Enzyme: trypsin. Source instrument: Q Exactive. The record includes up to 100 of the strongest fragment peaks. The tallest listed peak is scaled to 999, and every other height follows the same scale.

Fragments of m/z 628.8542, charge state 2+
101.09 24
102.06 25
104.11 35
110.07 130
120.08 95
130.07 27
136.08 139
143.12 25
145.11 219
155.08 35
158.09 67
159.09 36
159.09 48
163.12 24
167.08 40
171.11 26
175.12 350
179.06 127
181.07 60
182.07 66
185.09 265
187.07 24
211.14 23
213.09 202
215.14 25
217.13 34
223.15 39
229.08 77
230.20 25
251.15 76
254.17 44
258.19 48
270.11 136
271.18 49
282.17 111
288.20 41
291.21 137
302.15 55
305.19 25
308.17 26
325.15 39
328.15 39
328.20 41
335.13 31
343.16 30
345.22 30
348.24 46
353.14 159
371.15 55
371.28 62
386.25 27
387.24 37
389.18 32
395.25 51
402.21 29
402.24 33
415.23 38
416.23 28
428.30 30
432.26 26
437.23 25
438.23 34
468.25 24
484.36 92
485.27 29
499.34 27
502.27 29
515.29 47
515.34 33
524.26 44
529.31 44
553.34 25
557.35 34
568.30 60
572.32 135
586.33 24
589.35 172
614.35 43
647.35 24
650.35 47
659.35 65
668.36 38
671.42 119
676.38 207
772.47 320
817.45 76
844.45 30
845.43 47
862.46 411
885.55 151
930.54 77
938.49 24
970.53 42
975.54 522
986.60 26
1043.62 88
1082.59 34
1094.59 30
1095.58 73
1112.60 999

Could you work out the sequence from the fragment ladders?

Precursor neutral mass is 1255.694 Da (m/z 628.8542, charge state 2+).

y series, C-terminal end first, starting from the mass of water plus a proton (19.018):
y1 175.12: +156.10 = R
y2 288.20: +113.08 = L/I
y3 345.22: +57.02 = G
y5 589.35: +244.13 = possibly F + P, or L/I + M (order not shown)
y6 676.38: +87.03 = S
y7 862.46: +186.08 = W
y8 975.54: +113.08 = L/I
The whole peptide (MH+) lies 281.16 above the last y ion, matching H with the terminal +144.10

We read the b series from the N-terminus, starting from a proton (1.007):
b1 282.17: +281.16 = H with the terminal +144.10
b2 395.25: +113.08 = L/I
b4 668.36: +273.11 = possibly C(+57.02) + L/I, or S + W (order not shown)
b? 1082.59: +414.23 = a gap, not read here
Last b ion to whole peptide (MH+, less water): 156.10 = R

Reading, N- to C-terminus: (itraq4)-HLWS(244.13 Da)GLR (unresolved stretches are given as masses). Each L may be isoleucine.

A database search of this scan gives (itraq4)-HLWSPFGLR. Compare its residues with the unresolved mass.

- PF: calculated 244.121, observed 244.13
The whole peptide comes to 1255.695 Da, against 1255.694 measured.

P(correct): 99%
Fragment matches:
| m/z | ion |
|---|---|
| 175.12 | y_1 +R |
| 288.20 | y_2 +L |
| 345.22 | y_3 +G |
| 589.35 | y_5 +PF |
| 676.38 | y_6 +S |
| 862.46 | y_7 +W |
| 975.54 | y_8 +L |
| 282.17 | b_1 +(itraq4)-H |
| 395.25 | b_2 +L |
| 668.36 | b_4 +WS |
| 1082.59 | b_8 |
| 158.09 | y_1-17 |
| 271.18 | y_2-17 |
| 328.20 | y_3-17 |
| 572.32 | y_5-17 |
| 659.35 | y_6-17 |
| 844.45 | y_7-18 |
| 845.43 | y_7-17 |
| 650.35 | b_4-18 |
| 254.17 | a_1 |
| 553.34 | a_3 |
| 302.15 | PFG internal |
| 389.18 | SPFG internal |
| 415.23 | PFGL internal |
| 110.07 | imm. H |
| 120.08 | imm. F |
| 159.09 | imm. W |
| 145.11 | cleaved tag |